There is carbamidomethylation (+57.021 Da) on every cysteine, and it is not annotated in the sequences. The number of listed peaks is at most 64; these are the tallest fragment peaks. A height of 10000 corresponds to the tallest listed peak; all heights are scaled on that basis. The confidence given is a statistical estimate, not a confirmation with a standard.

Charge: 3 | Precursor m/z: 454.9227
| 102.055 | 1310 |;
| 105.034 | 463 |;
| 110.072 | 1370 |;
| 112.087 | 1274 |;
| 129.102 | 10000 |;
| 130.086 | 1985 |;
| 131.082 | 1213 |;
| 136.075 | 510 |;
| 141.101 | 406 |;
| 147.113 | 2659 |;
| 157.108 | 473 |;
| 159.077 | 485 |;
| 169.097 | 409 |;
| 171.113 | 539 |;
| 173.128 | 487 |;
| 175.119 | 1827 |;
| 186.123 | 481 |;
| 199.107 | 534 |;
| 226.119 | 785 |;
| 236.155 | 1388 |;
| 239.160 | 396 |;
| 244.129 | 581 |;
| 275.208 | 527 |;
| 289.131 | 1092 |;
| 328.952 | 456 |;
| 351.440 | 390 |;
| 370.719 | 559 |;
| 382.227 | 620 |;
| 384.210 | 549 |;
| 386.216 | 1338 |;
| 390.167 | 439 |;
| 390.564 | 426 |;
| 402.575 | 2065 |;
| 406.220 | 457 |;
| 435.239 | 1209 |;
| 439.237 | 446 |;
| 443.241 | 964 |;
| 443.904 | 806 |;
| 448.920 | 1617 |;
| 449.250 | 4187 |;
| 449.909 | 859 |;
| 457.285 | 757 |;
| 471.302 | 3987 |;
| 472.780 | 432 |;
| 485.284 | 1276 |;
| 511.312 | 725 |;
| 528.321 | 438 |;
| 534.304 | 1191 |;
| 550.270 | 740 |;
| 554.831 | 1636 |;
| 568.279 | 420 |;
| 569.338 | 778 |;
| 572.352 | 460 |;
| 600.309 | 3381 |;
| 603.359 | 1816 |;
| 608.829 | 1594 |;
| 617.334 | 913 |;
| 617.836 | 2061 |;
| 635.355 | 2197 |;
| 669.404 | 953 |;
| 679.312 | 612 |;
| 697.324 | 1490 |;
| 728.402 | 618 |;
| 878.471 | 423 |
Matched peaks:
147.11 → y1
275.21 → y2
435.24 → y3
534.30 → y4
635.36 → y5
382.23 → y6^2
878.47 → y7
386.22 → b4
485.28 → b5
600.31 → b6
728.40 → b7
608.83 → b11^2
129.10 → y1-18
130.09 → y1-17
617.33 → y5-18
406.22 → b8-18^2
457.29 → a5
448.92 → precursor-18^3
449.25 → precursor-17^3
112.09 → imm(R-17)
Hits:
#1 RGATVDKTVCKK - high
Modifications: only the fixed ones | Formula: C56H103N19O18S | Cleavages seen: 8 of 11 | From protein: Pre-mRNA-processing-splicing factor 8 (Prpf8, Q99PV0) | Location: 763-774 | Protein's organism: Mus musculus | Residues the ladder does not order: R1-T4

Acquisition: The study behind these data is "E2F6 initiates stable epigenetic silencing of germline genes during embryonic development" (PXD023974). The biological source of the sample is Mus musculus. Sample details: strain: E14TG2a embryonic stem cells; material: nuclear extract; genotype: control (no tagged E2F6); treatment: anti-HA immunoprecipitation. The instrument used was Q Exactive Plus.